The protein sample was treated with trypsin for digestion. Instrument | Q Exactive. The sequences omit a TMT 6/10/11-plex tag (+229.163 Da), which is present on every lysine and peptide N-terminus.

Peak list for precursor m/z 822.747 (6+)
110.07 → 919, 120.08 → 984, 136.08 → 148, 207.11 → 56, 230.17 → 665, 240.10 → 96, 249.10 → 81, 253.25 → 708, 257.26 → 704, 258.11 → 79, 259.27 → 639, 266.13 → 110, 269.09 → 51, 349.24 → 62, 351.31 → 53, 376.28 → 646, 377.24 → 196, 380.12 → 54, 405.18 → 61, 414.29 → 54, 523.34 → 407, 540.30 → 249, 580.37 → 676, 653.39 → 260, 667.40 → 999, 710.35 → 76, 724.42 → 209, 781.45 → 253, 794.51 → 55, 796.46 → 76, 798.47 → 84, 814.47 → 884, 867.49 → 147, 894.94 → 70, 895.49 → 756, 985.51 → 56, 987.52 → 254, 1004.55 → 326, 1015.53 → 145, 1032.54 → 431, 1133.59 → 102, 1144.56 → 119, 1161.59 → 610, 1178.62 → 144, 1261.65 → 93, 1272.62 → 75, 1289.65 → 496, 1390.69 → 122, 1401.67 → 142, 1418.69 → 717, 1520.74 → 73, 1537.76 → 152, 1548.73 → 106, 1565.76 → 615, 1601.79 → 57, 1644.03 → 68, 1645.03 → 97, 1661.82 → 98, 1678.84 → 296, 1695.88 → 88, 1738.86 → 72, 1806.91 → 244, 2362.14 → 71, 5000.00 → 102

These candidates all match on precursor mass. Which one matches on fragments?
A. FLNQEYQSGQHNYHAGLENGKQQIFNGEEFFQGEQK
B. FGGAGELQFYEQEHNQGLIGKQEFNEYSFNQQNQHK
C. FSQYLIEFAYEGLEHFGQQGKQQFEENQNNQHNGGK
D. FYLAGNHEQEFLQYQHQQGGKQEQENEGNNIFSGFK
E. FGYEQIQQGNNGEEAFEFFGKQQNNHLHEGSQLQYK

The answer is D. How many b and y ions match? 4 for A, 2 for B, 2 for C, 19 for D and 4 for E.

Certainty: 99%
Annotation:
Imm-H	110.07
Imm-F	120.08
Imm-Y	136.08
whole tag	230.17
internal EQ-H2O	240.10
internal EQ	258.11
internal QH	266.13
a(1)	349.24
y(1)	376.28
b(1)	377.24
internal QEF	405.18
y(2)	523.34
b(2)	540.30
y(3)	580.37
b(3)	653.39
y(4)	667.40
b(4)	724.42
b(5)	781.45
y(5)-H2O	796.46
y(5)	814.47
a(6)	867.49
b(13)-H2O++	894.94
b(6)	895.49
a(7)	1004.55
b(7)-NH3	1015.53
b(7)	1032.54
a(8)	1133.59
b(8)-NH3	1144.56
b(8)	1161.59
a(9)	1261.65
b(9)-NH3	1272.62
b(9)	1289.65
a(10)	1390.69
b(10)-NH3	1401.67
b(10)	1418.69
a(11)	1537.76
b(11)-NH3	1548.73
b(11)	1565.76
b(23)-NH3++	1601.79
b(12)-NH3	1661.82
b(12)	1678.84
b(25)++	1738.86
b(13)	1806.91